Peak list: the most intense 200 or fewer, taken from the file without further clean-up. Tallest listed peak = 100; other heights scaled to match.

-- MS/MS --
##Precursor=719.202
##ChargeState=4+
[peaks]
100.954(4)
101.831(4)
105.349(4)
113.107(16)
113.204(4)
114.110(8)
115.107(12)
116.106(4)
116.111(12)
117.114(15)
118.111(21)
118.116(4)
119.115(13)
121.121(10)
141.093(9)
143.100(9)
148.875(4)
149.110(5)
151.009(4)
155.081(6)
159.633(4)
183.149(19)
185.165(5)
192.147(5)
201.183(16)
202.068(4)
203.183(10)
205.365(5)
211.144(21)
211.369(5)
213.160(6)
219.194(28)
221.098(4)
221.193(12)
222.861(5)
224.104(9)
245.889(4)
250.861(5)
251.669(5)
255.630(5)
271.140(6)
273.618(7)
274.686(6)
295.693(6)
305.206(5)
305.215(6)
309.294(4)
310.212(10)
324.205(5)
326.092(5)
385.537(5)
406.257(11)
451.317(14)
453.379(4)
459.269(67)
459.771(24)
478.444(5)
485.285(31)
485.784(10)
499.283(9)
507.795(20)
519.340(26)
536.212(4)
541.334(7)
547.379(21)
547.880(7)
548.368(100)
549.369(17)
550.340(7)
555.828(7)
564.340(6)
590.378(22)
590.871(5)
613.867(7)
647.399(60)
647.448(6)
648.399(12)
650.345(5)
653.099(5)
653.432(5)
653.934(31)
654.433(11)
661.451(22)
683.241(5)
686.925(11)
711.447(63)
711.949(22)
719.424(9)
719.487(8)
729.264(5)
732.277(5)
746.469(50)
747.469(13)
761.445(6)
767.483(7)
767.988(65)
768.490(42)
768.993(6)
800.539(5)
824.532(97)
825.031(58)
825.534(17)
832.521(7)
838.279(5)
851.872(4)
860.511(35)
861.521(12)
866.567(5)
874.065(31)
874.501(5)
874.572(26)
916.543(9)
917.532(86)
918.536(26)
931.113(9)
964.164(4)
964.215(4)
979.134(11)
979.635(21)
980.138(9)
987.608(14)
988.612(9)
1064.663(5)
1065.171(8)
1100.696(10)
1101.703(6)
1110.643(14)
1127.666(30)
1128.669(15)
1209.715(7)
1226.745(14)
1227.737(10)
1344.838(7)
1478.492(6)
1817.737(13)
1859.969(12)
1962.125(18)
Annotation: 113.107 [reporter], 114.110 [reporter], 115.107 [reporter], 116.106 [reporter], 116.111 [reporter], 117.114 [reporter], 118.111 [reporter], 118.116 [reporter], 119.115 [reporter], 121.121 [reporter], 155.081 [internal-GP], 183.149 [internal-PL-CO], 185.165 [internal-LV-CO], 211.144 [internal-PL], 213.160 [internal-LV], 271.140 [internal-GVN], 274.686 [y2^2], 305.215 [cleaved tag], 310.212 [internal-PLV], 406.257 [b1], 451.317 [y1], 519.340 [b2], 547.379 [y4^2], 547.880 [y4^2 M+1], 548.368 [y2], 549.369 [y2 M+1], 590.378 [b3], 647.399 [b4], 648.399 [b4 M+1], 653.934 [y6^2], 654.433 [y6^2 M+1], 661.451 [y3], 711.447 [y7^2], 711.949 [y7^2 M+1], 746.469 [b5], 747.469 [b5 M+1], 761.445 [internal-DNVK(itraq8)], 767.988 [y8^2], 768.490 [y8^2 M+1], 768.993 [y8^2 M+2], 824.532 [y9^2], 825.031 [y9^2 M+1], 825.534 [y9^2 M+2], 832.521 [a6], 860.511 [b6], 861.521 [b6 M+1], 874.065 [y10^2], 874.572 [y10^2 M+1], 917.532 [b7], 918.536 [b7 M+1], 979.134 [y12^2], 979.635 [y12^2 M+1], 980.138 [y12^2 M+2], 1064.663 [y14^2], 1065.171 [y14^2 M+1], 1110.643 [b9-NH3], 1127.666 [b9], 1128.669 [b9 M+1], 1209.715 [b10-NH3], 1226.745 [b10], 1227.737 [b10 M+1]
Assignment: (itraq8)-TIAGVNGPLVILDNVK(itraq8)LPK(itraq8)
Confidence: high
PTMs: an iTRAQ 8-plex tag on the N-terminus, an iTRAQ 8-plex tag on K16 and an iTRAQ 8-plex tag on K19 | Formula: C111[13C]21H229N32[15N]3O34 | Bonds covered: 16 of 18

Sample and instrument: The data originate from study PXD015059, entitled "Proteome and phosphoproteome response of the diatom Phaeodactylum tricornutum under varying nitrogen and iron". Source organism: Phaeodactylum tricornutum. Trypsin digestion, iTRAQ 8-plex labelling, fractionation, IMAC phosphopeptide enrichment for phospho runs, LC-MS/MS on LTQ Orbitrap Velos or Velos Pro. Recorded for this sample: material: cells; fraction: fraction 4. Acquisition was done on LTQ Orbitrap Velos.